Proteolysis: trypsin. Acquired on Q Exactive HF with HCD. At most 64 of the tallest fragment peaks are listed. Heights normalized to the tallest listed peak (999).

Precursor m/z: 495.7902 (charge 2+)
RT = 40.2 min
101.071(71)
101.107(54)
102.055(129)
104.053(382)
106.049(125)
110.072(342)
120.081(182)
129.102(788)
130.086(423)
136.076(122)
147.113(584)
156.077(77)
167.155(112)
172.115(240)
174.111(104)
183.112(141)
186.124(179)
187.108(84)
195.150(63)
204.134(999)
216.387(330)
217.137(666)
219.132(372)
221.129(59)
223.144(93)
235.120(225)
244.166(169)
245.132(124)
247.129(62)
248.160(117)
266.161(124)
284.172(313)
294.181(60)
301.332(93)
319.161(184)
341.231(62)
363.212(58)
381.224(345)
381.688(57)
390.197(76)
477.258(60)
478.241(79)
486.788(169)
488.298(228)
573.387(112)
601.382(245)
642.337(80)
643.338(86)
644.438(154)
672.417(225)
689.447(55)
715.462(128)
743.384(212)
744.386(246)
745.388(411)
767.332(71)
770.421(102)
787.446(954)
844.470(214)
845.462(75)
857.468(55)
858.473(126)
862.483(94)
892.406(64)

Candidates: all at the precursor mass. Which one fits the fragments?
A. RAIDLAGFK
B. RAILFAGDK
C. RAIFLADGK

Result: C, RAIFLADGK. Looking at matched b and y ions, we get 4 for A, 7 for B and 10 for C.

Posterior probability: 99%
Matched peaks:
147.113 → y1
204.134 → y2
319.161 → y3
390.197 → y4
341.231 → b3
488.298 → b4
601.382 → b5
672.417 → b6
787.446 → b7
844.470 → b8
129.102 → y1-H2O
130.086 → y1-NH3
186.124 → y2-H2O
187.108 → y2-NH3
770.421 → b7-NH3
573.387 → a5
486.788 → precursor-H2O++
101.107 → K immonium
120.081 → F immonium